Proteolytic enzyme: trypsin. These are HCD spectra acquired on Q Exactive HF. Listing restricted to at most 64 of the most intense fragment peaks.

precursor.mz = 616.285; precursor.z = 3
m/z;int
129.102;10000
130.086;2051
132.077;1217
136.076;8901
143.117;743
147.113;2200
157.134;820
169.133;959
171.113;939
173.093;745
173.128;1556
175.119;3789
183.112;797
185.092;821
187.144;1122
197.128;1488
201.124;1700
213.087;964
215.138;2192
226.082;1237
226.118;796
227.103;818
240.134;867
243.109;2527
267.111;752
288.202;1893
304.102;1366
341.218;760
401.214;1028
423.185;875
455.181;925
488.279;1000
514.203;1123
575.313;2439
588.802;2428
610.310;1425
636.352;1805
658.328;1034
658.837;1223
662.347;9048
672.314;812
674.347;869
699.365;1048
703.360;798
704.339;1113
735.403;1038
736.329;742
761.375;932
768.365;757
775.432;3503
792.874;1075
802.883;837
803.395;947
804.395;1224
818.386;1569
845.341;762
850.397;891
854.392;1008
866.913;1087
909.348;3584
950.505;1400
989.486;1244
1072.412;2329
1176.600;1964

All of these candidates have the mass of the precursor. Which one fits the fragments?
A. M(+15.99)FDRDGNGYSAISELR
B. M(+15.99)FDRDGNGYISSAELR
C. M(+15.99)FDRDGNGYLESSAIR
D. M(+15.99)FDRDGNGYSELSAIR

B, that is, M(+15.99)FDRDGNGYISSAELR.

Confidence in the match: 99%
Explained peaks:
662.35,y6
136.08,imm. Y
175.12,y1
909.35,b8
775.43,y7
575.31,y5
1072.41,b9
288.20,y2
488.28,y4
455.18,b8²⁺
850.40,y15²⁺
768.37,y14-NH3²⁺